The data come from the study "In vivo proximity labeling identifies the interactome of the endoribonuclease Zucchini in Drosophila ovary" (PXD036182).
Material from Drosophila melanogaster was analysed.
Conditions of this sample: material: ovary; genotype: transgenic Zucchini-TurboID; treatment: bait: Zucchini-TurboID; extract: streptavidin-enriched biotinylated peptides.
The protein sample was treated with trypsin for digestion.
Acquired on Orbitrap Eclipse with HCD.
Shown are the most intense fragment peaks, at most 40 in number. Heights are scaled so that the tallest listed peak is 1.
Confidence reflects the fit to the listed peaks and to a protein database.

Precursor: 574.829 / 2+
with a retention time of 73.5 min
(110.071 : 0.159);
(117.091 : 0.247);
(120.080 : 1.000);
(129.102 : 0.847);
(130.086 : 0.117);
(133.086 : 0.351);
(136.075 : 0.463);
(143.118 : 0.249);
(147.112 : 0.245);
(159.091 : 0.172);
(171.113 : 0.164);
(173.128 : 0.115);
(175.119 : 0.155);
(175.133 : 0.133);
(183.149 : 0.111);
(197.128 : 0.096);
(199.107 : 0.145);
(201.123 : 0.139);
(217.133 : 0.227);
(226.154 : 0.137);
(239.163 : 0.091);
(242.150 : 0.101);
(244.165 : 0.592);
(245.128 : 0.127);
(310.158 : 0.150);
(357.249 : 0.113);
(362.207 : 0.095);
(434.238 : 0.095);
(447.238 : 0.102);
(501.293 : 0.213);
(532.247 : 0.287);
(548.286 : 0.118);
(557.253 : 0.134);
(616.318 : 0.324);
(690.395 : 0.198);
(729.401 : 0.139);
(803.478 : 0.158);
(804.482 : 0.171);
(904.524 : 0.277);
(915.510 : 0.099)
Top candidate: FPTLFWLPK (0.99)
Modifications: none | Explained intensity: 54% | Bond coverage: 7 of 8 | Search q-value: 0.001 | Order taken from the database: F5-W6
Peak identities:
147.112: y(1)
244.165: y(2)
357.249: y(3)
690.395: y(5)
803.478: y(6)
904.524: y(7)
501.293: y(8) 2+
245.128: b(2)
129.102: y(1)-H2O
130.086: y(1)-NH3
226.154: y(2)-H2O
217.133: a(2)
362.207: int. TLF
447.238: int. LFW
548.286: int. TLFW
120.080: imm F
159.091: imm W